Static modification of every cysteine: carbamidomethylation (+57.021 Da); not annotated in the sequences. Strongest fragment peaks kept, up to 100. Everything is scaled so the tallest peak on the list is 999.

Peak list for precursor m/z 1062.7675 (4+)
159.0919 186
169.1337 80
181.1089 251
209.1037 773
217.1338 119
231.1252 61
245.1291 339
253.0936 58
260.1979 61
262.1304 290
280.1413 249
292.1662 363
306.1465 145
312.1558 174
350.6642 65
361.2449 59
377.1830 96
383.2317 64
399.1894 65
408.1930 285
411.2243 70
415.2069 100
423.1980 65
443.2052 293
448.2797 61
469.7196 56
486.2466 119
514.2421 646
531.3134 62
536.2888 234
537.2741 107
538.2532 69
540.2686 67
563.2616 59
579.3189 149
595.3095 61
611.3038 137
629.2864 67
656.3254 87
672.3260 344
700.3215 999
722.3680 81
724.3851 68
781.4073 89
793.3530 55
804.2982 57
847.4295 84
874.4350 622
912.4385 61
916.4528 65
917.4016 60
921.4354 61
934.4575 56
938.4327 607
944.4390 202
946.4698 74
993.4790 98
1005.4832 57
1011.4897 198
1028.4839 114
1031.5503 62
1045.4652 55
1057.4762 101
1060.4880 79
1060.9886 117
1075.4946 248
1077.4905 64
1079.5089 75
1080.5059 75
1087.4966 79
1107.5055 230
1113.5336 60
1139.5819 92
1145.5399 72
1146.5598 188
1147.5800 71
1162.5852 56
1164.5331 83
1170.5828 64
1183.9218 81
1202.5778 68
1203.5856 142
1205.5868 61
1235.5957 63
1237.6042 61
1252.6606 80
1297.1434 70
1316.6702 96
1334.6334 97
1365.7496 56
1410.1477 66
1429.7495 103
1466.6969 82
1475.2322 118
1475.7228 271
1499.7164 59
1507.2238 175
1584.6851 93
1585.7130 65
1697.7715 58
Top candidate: HAAYAWPFYKPVDVEALGLHDYCDIIKHPM[+15.9949]DMSTIK (0.80); alternatively HAAYAWPFYKPVDVEALGLHDYCDIIKHPMDM[+15.9949]STIK (0.20)
Protein: Bromodomain-containing protein 4 (BRD4, O60885)
Organism: Homo sapiens
Measured neutral mass: 4247.041 Da
Peak assignments for the first candidate:
260.20 y2
361.24 y3
448.28 y4
579.32 y5
938.43 y8
469.72 y8^2+
1075.49 y9
538.25 y9^2+
1203.59 y10
1316.67 y11
1429.75 y12
1060.49 y17^2+
1145.54 y19^2+
1237.60 y21^2+
1507.22 y26^2+
209.10 b2
280.14 b3
443.21 b4
514.24 b5
700.32 b6
350.66 b6^2+
399.19 b7^2+
944.44 b8
1107.51 b9
1235.60 b10
1410.15 b24^2+
1466.70 b25^2+
874.44 y8-CH4SO
1011.49 y9-CH4SO
1057.48 y9-H2O
1365.75 y12-CH4SO
1028.48 y17-CH4SO^2+
1113.53 y19-CH4SO^2+
1475.23 y26-CH4SO^2+
262.13 b3-H2O
181.11 a2
415.21 a4
486.25 a5
672.33 a6
916.45 a8
1079.51 a9
217.13 internal PF-CO
245.13 internal PF
253.09 internal HD
292.17 internal YK
306.15 internal AAY
312.16 internal PVD
377.18 internal AAYA
408.19 internal PFY
411.22 internal PVDV
423.20 internal GLHD
536.29 internal PFYK
540.27 internal PVDVE
611.30 internal PVDVEA
159.09 imm. W
1060.99 y17^2+ iso1
1080.51 a9 iso1
1475.72 y26-CH4SO^2+ iso1

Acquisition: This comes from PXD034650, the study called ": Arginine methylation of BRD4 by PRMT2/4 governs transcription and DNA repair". The sample under study is from Homo sapiens. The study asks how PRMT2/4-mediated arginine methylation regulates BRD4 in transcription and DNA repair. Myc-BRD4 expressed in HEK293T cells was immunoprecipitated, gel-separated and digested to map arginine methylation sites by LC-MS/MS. The sample: strain: HEK293T; material: Myc-BRD4 immunoprecipitate gel band; genotype: overexpression of Myc-BRD4. Enzyme used for proteolysis: trypsin. Instrument: Orbitrap Fusion Lumos (fragmentation by HCD).